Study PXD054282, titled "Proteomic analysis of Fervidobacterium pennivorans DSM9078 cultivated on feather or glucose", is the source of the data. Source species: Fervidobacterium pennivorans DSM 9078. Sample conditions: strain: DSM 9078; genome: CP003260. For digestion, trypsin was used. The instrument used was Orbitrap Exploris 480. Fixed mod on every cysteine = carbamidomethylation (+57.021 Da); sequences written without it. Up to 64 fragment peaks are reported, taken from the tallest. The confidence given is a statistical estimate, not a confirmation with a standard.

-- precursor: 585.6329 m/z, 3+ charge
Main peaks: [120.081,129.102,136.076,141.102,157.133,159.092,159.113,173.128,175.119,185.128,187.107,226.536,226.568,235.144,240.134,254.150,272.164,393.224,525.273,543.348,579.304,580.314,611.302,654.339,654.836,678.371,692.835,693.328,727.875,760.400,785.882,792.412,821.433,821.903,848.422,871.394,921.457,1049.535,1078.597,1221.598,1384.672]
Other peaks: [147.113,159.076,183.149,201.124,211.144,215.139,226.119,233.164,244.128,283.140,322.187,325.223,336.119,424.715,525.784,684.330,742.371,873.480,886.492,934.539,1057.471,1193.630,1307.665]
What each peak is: 175.119 = y1 +R; 322.187 = y2 +F; 393.224 = y3 +A; 579.304 = y4 +W; 678.371 = y5 +V; 792.412 = y6 +N; 921.457 = y7 +E; 525.273 = y8 2+ +K; 1221.598 = y10 +GD; 611.302 = y10 2+; 1384.672 = y11 +Y; 692.835 = y11 2+; 742.371 = y12 2+ +V; 785.882 = y13 2+ +S; 185.128 = b2 +LA; 272.164 = b3 +S; 254.150 = b3-H2O; 157.133 = a2; 159.076 = internal AS; 244.128 = internal DK; 336.119 = internal YGD; 120.081 = F immonium; 136.076 = Y immonium; 159.092 = W immonium
ID: LASVYGDKENVWAFR
Conf.: 99%
PTMs: none | Chemical formula: C81H119N21O23 | Calculated monoisotopic mass: 1753.8788 Da | Share of listed intensity explained: 50% | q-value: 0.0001 | Protein: Flagellar hook protein FlgE (Ferpe_0033, H9U9K2) | Protein positions: 539-553 | Precursor neutral mass: 1753.877 Da | Residues whose order the peaks leave open: L1-A2, G6-D7
Apparently also in the isolation window: VSIFNDGSLQIYNKR/3 at m/z 585.31, with 187.107 = b2; 934.539 = y7; 1078.597 = y9; 1193.630 = y10; 1307.665 = y11